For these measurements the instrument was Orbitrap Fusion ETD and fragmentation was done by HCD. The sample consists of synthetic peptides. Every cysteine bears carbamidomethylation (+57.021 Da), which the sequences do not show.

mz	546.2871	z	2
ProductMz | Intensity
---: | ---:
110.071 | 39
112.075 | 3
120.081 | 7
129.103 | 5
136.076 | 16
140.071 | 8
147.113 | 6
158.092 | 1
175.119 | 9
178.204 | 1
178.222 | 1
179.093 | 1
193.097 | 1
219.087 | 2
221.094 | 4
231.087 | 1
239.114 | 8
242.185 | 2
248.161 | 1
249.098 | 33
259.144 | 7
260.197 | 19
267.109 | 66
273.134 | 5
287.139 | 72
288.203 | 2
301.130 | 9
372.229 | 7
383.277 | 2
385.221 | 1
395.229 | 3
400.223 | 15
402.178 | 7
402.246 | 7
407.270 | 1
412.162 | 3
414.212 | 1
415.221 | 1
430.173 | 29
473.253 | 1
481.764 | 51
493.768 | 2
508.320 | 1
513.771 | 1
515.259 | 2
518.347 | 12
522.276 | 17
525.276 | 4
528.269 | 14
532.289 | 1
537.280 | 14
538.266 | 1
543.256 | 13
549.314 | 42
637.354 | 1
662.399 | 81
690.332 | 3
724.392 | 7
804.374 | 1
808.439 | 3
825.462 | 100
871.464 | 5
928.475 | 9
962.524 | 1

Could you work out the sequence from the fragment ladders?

A precursor at m/z 546.2871 with charge 2+ means a neutral mass of 1090.560 Da.

The y series goes from the C-terminus, and its starting value is water plus a proton (19.018):
y1 175.119: +156.101 = R
y2 288.203: +113.084 = L/I
y3 402.246: +114.043 = N
y4 549.314: +147.068 = F
y5 662.399: +113.085 = L/I
y6 825.462: +163.063 = Y
y7 962.524: +137.062 = H
Intact peptide (MH+) less the final y ion: 129.04 = maybe E

Start at 1.007 (a proton) and follow the b series from the N-terminus:
b2 267.109: +266.102 = tentatively E + H, order unknown
b3 430.173: +163.064 = Y
b4 543.256: +113.083 = L/I
b5 690.332: +147.076 = F
b6 804.374: +114.042 = N
Spacing between the final b ion and MH+ minus water: 269.18 = tentatively L/I + R, order unknown

Partial sequence: <129.04>HYLFNLR. I and L are not distinguished.

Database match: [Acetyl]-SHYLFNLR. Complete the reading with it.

129.04 Da is [Acetyl]-S, whose residues add up to 129.043.
Its calculated mass is 1090.556 Da, and the precursor gives 1090.560.

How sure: fairly high
Labelled peaks: 110.071 immonium H, 120.081 immonium F, 136.076 immonium Y, 158.092 y1-NH3, 175.119 y1, 239.114 a2, 249.098 b2-H2O, 267.109 b2, 273.134 int. HY-CO, 288.203 y2, 301.130 int. HY, 385.221 y3-NH3, 402.178 a3, 402.246 y3, 412.162 b3-H2O, 414.212 int. HYL, 430.173 b3, 473.253 y7-NH3(2+), 481.764 y7(2+), 515.259 a4, 532.289 y4-NH3, 537.280 prec-H2O(2+), 538.266 int. YLFN, 543.256 b4, 549.314 y4, 662.399 y5, 690.332 b5, 804.374 b6, 808.439 y6-NH3, 825.462 y6, 962.524 y7